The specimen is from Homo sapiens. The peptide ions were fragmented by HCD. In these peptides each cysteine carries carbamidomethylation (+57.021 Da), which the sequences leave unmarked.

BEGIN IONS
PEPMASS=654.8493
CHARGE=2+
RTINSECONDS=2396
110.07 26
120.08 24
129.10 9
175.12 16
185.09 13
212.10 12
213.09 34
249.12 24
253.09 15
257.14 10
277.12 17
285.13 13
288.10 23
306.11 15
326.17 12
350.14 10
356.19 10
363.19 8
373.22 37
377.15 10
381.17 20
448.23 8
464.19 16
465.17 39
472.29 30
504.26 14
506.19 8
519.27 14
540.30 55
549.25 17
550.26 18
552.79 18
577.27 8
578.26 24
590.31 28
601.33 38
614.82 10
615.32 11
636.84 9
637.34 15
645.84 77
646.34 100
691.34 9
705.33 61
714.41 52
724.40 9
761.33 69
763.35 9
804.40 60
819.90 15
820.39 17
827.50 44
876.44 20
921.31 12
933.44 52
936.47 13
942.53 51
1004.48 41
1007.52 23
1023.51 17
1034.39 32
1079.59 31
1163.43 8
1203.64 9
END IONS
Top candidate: QTHDIIEVPTR [0.99]
Formula: C56H93N17O19; Monoisotopic mass: 1307.6834 Da; Precursor error: +0.5 ppm; Protein match: WASH complex subunit 5 (WASHC5, Q12768); Position in protein: 645-655
Assignments: 110.07 -> imm. H; 175.12 -> y1+; 212.10 -> b2-H2O+; 213.09 -> b2-NH3+; 253.09 -> HD internal; 326.17 -> EVP internal; 350.14 -> b3-NH3+; 356.19 -> y3-NH3+; 373.22 -> y3+; 464.19 -> b4-H2O+; 465.17 -> b4-NH3+; 472.29 -> y4+; 540.30 -> y9++; 577.27 -> b5-H2O+; 578.26 -> b5-NH3+; 601.33 -> y5+; 645.84 -> prec-H2O++; 646.34 -> prec-NH3++; 691.34 -> b6-NH3+; 714.41 -> y6+; 820.39 -> b7-NH3+; 827.50 -> y7+; 936.47 -> b8+; 942.53 -> y8+; 1079.59 -> y9+